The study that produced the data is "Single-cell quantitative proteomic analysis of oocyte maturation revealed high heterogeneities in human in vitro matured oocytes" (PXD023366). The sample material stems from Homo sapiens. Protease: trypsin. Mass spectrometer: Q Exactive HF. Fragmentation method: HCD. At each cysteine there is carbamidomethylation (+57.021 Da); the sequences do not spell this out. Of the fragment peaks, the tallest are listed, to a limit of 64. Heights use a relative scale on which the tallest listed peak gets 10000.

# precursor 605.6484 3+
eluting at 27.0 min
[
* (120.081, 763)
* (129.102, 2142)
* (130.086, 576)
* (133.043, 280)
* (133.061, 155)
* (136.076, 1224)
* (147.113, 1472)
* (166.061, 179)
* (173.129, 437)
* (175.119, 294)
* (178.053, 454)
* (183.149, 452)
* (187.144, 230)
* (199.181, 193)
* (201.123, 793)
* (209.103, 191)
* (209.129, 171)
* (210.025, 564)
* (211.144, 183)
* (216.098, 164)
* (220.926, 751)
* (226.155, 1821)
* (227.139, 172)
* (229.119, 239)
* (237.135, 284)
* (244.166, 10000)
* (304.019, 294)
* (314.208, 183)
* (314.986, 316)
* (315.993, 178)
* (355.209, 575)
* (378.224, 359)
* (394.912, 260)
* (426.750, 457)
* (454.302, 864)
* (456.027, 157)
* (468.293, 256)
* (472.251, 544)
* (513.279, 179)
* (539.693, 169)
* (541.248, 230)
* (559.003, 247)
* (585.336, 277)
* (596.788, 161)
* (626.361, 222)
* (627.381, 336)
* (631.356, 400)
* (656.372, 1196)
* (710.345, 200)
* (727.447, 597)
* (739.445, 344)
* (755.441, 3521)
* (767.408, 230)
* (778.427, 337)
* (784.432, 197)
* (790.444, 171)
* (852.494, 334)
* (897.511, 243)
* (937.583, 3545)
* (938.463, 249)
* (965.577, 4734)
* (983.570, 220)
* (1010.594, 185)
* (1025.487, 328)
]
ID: KISQLGYSCFYIHAK
ID confidence: very strong
Formula: C84H127N21O22S | Backbone bonds with an ion: 8 of 14 | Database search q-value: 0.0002 | Protein match: Probable ATP-dependent RNA helicase DDX6 (DDX6, P26196) | Protein positions: 353-367 | Protein's organism: Homo sapiens | Observed mass: 1813.923 Da
Identified fragments:
147.113	y1
355.209	y3
468.293	y4
631.356	y5
778.427	y6
938.463	y7
1025.487	y8
627.381	b6
790.444	b7
129.102	y1-H2O
130.086	y1-NH3
201.123	y2-NH3
120.081	imm(F)
133.043	imm(C(cam))
136.076	imm(Y)
Probably mixed in: TVIIQGPQGIGK (2+), giving b3 314.208, y7 656.372, y8 784.432, y9 897.511, y10 1010.594